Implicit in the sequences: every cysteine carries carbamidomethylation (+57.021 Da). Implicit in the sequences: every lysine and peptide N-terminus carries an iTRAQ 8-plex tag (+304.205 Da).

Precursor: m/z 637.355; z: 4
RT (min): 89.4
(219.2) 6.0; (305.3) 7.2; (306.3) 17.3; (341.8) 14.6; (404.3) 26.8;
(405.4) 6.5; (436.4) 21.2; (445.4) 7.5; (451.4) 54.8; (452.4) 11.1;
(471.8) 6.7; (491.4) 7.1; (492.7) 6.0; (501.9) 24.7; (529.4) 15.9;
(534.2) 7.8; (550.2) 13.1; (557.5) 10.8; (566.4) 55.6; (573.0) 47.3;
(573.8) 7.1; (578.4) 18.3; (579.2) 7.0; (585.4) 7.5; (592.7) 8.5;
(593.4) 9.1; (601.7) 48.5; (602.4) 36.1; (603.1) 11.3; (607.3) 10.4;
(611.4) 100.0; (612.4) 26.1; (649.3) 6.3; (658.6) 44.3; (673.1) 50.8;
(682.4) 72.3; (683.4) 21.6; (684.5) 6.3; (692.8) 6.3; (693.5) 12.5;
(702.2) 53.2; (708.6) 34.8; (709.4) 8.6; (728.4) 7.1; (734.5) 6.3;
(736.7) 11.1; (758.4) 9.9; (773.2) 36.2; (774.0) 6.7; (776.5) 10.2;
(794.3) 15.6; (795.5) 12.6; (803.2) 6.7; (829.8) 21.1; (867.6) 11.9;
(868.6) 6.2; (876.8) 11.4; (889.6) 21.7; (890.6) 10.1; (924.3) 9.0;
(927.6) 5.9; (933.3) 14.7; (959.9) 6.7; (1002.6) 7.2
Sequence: VSSPTLLEALSSDFLACK, high
Intensity explained: 78%
From protein: E3 ubiquitin-protein ligase TRIM56 (Trim56, A6J044)
Order taken from the database: P4-T5
Annotation:
y2++ 306.3
y3++ 341.8
b1+ 404.3
b1+ iso1 405.4
y1+ 451.4
y1+ iso1 452.4
y5++ 471.8
b2+ 491.4
b7++ 501.9
y6++ 529.4
b8++ 566.4
y7++ 573.0
b3+ 578.4
b3+ iso1 579.2
b9++ 601.7
y2+ 611.4
y2+ iso1 612.4
b10++ 658.6
y9++ 673.1
y3+ 682.4
y3+ iso1 683.4
b11++ 702.2
y10++ 708.6
b12-H2O++ 736.7
b5-H2O+ 758.4
y11++ 773.2
b5+ 776.5
y4+ 795.5
y12++ 829.8
b14-H2O++ 867.6
b14++ 876.8
b6+ 889.6
b6+ iso1 890.6
y14-H2O++ 927.6
b15++ 933.3
b7+ 1002.6

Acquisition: Derived from Rattus rattus. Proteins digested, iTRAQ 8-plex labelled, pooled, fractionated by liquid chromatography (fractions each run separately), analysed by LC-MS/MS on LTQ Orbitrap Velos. Sample details: material: INS-1E insulinoma cells; strain: INS-1E. Digestion of the proteins employed trypsin. Instrument: LTQ Orbitrap Velos, CID. Fragments were measured at unit resolution, so match them within 0.5 m/z.